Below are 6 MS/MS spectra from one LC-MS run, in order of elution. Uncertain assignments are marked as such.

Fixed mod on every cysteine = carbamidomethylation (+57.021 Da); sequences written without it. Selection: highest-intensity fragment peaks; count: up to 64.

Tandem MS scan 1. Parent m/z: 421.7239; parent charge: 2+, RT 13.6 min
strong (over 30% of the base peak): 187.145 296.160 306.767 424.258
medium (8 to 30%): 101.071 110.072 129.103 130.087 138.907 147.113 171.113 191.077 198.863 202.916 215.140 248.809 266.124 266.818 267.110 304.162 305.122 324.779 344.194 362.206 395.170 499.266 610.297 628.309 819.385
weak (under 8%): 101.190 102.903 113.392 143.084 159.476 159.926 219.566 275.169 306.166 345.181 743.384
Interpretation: TLEHQSK (more likely than not)
Matched peaks: 187.145: a2, 628.309: y5, 129.103: y1-H2O, 215.140: b2, 499.266: y4, 147.113: y1, 610.297: y5-H2O, 395.170: EHQ internal, 130.087: y1-NH3, 110.072: imm(H), 344.194: y3-H2O, 101.071: imm(Q), 362.206: y3, 345.181: y3-NH3

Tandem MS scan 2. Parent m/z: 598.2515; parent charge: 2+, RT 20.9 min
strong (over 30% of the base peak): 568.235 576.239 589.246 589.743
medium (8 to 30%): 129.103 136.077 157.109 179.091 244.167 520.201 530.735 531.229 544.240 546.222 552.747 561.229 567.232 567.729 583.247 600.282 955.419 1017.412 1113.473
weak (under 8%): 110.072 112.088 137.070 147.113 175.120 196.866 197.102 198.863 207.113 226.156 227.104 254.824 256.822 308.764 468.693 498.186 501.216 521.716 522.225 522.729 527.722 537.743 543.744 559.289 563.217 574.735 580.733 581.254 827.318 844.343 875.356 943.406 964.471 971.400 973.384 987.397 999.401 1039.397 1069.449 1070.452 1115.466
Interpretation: none found

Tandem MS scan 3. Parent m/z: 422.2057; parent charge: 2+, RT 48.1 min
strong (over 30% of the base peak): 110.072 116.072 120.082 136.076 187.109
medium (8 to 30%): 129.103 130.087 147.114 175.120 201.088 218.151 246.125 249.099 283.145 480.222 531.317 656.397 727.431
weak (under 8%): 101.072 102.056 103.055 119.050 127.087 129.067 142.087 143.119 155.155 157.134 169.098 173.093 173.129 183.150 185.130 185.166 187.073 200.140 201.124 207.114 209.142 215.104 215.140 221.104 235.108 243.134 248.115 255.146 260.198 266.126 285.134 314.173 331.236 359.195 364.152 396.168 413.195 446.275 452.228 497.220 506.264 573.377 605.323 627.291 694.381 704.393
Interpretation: no confident match

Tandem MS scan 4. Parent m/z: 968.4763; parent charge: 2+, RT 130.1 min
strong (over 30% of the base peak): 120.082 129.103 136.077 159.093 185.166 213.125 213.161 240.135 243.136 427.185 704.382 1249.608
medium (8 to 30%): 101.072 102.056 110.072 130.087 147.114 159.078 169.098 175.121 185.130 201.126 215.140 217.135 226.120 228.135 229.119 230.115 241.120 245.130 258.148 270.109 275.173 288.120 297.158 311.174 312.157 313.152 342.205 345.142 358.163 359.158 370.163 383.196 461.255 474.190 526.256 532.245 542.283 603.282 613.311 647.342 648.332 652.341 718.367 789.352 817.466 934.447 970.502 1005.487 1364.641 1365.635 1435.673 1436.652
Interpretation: no reliable match
Some peaks fit a peptide that may have been co-isolated: VLESAADPFATDAWWQK, 2+, precursor 967.97. Ions: 147.114: y1, 213.161: b2, 275.173: y2, 342.205: b3, 718.367: y5, 934.447: y7, 1249.608: y10, 1435.673: y12

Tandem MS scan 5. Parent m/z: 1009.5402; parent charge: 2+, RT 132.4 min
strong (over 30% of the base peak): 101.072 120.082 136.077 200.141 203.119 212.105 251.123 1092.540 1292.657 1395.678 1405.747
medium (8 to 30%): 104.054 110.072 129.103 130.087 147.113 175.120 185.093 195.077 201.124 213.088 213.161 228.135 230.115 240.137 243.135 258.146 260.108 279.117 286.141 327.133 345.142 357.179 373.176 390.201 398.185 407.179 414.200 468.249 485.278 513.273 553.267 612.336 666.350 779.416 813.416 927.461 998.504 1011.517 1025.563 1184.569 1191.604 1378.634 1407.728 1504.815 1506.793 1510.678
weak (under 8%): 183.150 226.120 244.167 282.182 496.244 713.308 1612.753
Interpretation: none found
Some peaks fit a peptide that may have been co-isolated: FMQTDPNWANFLYNEK, 2+, precursor 1009.46. Ions: 147.113: y1, 279.117: b2, 390.201: y3, 666.350: y5, 813.416: y6, 927.461: y7, 1184.569: y9, 1395.678: y11

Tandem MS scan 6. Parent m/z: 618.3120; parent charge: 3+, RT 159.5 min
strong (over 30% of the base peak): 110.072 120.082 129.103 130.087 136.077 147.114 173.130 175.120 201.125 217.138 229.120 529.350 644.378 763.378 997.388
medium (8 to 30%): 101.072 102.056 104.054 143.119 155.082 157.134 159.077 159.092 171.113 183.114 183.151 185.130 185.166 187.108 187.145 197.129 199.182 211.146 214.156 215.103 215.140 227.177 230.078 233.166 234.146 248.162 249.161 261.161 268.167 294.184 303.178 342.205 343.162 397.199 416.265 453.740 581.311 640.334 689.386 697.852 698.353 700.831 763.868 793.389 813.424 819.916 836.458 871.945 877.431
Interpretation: not identified

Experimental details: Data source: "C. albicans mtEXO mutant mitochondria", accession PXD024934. The analysed material came from Candida albicans. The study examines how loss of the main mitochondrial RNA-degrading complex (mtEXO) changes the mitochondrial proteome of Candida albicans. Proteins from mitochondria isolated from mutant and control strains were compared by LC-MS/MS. Isolated mitochondria; filter-aided sample preparation with trypsin digestion on 30 kDa spin filters; LC-MS/MS on an LTQ Orbitrap Elite. Conditions of this sample: material: isolated mitochondria; extract: FASP trypsin digest. Protease used: trypsin. For these measurements the instrument was LTQ Orbitrap Elite and fragmentation was done by HCD.